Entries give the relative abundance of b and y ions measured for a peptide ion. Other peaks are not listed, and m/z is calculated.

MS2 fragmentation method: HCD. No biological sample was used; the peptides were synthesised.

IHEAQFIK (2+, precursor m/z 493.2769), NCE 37
251.150:100.0 <b2>
436.735:93.0 <y7 2+>
147.113:74.0 <y1>
735.404:55.0 <y6>
579.289:35.0 <b5>
380.193:33.0 <b3>
606.361:33.0 <y5>
260.197:32.0 <y2>
726.357:30.0 <b6>
407.265:27.0 <y3>
451.230:15.0 <b4>
872.462:8.0 <y7>
535.324:7.0 <y4>
290.148:4.0 <b5 2+>

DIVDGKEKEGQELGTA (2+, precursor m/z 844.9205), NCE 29
229.118:100.0 <b2>
328.187:23.0 <b3>
730.865:22.0 <y14 2+>
721.362:16.0 <b13 2+>
191.103:15.0 <y2>
623.817:14.0 <y12 2+>
757.373:14.0 <b7>
800.397:13.0 <b15 2+>
664.820:11.0 <b12 2+>
681.331:11.0 <y13 2+>
1061.511:11.0 <y10>
443.214:10.0 <b4>
932.468:10.0 <y9>
1246.627:9.0 <y12>
1361.654:9.0 <y13>
787.407:8.0 <y15 2+>
248.124:7.0 <y3>
749.873:7.0 <b14 2+>
1199.590:7.0 <b11>
885.468:6.0 <b8>
1014.510:6.0 <b9>
361.208:5.0 <y4>
1328.633:5.0 <b12>
500.235:4.0 <b5>
628.330:4.0 <b6>
804.373:4.0 <y8>
490.251:3.0 <y5>
595.307:2.0 <y11 2+>
600.299:2.0 <b11 2+>
675.331:2.0 <y7>
1071.532:2.0 <b10>
1189.606:2.0 <y11>
618.309:1.0 <y6>
1441.717:1.0 <b13>
1460.723:1.0 <y14>

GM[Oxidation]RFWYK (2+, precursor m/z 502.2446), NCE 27
147.113:100.0 <y1>
857.376:92.0 <b6>
694.313:77.0 <b5>
310.176:63.0 <y2>
508.234:17.0 <b4>
347.660:13.0 <b5 2+>
429.192:12.0 <b6 2+>
496.255:10.0 <y3>
643.324:10.0 <y4>
361.165:8.0 <b3>
799.425:5.0 <y5>
473.734:4.0 <y6 2+>
205.064:3.0 <b2>
400.216:2.0 <y5 2+>

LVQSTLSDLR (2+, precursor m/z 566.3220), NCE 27
919.484:100.0 <y8>
791.426:88.0 <y7>
213.160:44.0 <b2>
288.203:42.0 <y2>
490.262:39.0 <y4>
460.246:28.0 <y8 2+>
603.346:28.0 <y5>
704.394:27.0 <y6>
341.218:22.0 <b3>
403.230:9.0 <y3>
509.780:6.0 <y9 2+>
1018.553:6.0 <y9>
175.119:4.0 <y1>
428.250:4.0 <b4>
352.701:2.0 <y6 2+>
529.298:2.0 <b5>
642.382:1.0 <b6>

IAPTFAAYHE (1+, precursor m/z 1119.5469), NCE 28
935.426:100.0 <y8>
285.119:65.0 <y2>
448.183:53.0 <y3>
972.494:45.0 <b9>
519.220:43.0 <y4>
835.435:38.0 <b8>
672.372:33.0 <b7>
590.257:31.0 <y5>
737.325:20.0 <y6>
601.334:15.0 <b6>
1006.463:12.0 <y9>
530.297:7.0 <b5>
838.373:5.0 <y7>

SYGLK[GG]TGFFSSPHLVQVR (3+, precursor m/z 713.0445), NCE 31
737.894:100.0 <y13 2+>
848.510:64.0 <y7>
308.124:61.0 <b3>
687.370:58.0 <y12 2+>
858.963:48.0 <y14 2+>
424.759:46.0 <y7 2+>
501.314:28.0 <y4>
614.398:28.0 <y5>
1022.574:27.0 <y9>
251.103:26.0 <b2>
935.542:26.0 <y8>
585.325:25.0 <y10 2+>
944.015:25.0 <y16 2+>
402.246:20.0 <y3>
376.232:17.0 <y6 2+>
751.457:17.0 <y6>
1169.643:14.0 <y10>
511.791:13.0 <y9 2+>
663.346:13.0 <b5>
175.119:12.0 <y1>
658.859:12.0 <y11 2+>
1373.732:10.0 <y12>
421.208:7.0 <b4>
468.275:7.0 <y8 2+>
1474.780:7.0 <y13>
274.187:5.0 <y2>
764.394:5.0 <b6>
915.505:4.0 <y15 2+>
968.484:4.0 <b8>
1316.711:4.0 <y11>
821.415:2.0 <b7>
558.280:1.0 <b9 2+>
1202.584:1.0 <b10>

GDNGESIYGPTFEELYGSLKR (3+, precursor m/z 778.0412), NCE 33
723.415:100.0 <y6>
560.352:90.0 <y5>
748.891:81.0 <y13 2+>
1094.584:79.0 <y9>
720.380:76.0 <y12 2+>
965.541:67.0 <y8>
836.499:61.0 <y7>
830.422:60.0 <y14 2+>
1241.652:51.0 <y10>
175.119:44.0 <y1>
1496.774:32.0 <y13>
1439.753:26.0 <y12>
1342.700:23.0 <y11>
173.056:22.0 <b2>
621.330:19.0 <y10 2+>
344.120:18.0 <b4>
503.330:14.0 <y4>
287.099:13.0 <b3>
1659.838:13.0 <y14>
303.214:12.0 <y2>
416.298:11.0 <y3>
930.481:10.0 <y16 2+>
671.854:7.0 <y11 2+>
362.211:5.0 <y6 2+>
473.163:5.0 <b5>
886.965:5.0 <y15 2+>
547.796:3.0 <y9 2+>
560.195:3.0 <b6>
280.679:2.0 <y5 2+>
418.753:2.0 <y7 2+>
483.274:2.0 <y8 2+>